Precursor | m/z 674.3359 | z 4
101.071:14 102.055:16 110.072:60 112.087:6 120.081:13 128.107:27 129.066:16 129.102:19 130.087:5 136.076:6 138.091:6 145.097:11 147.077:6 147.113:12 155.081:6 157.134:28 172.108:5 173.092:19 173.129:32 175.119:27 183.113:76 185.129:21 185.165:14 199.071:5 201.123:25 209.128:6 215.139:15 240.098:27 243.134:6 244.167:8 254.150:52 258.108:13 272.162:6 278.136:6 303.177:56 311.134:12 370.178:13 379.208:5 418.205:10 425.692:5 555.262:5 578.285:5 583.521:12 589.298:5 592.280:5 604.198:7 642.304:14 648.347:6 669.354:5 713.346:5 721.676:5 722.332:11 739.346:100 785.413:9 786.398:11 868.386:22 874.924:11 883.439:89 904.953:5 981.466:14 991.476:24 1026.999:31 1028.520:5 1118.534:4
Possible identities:
  VTALEQASEPPRPAEHLEPSHDAGR (99%)
Modified residues: none
Elemental formula: C114H180N36O40
Precursor mass error: -0.5 ppm
Intensity explained: 79%
Bonds covered: 13 of 24
Neutral mass: 2693.314 Da
Identified fragments:
mz,ion
175.119,y1+
303.177,y3+
418.205,y4+
555.262,y5+
278.136,y5++
739.346,y7+
370.178,y7++
868.386,y8+
981.466,y9+
1118.534,y10+
883.439,y16++
589.298,y16+++
991.476,y18++
1026.999,y19++
201.123,b2+
272.162,b3+
425.692,y8-H2O++
874.924,y16-NH3++
183.113,b2-H2O+
254.150,b3-H2O+
173.129,a2+
244.167,a3+
129.066,int AG
145.097,int TA-CO
155.081,int TA-H2O
157.134,int AL-CO
173.092,int TA
185.129,int AL
215.139,int LE-CO
240.098,int EQ-H2O
243.134,int LE
258.108,int EQ
648.347,int PPRPAE
101.071,Imm-Q
102.055,Imm-E
110.072,Imm-H
112.087,Imm-R-NH3

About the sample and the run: Organism(s): Homo sapiens. Recorded for this sample: strain: HUVEC (primary human umbilical vein endothelial cells); material: endothelial cells; extract: cytoplasmic protein fraction; treatment: untreated control; method: Q Exactive, data-dependent acquisition, label-free. Protein digestion was performed with trypsin. Fragmentation used: HCD.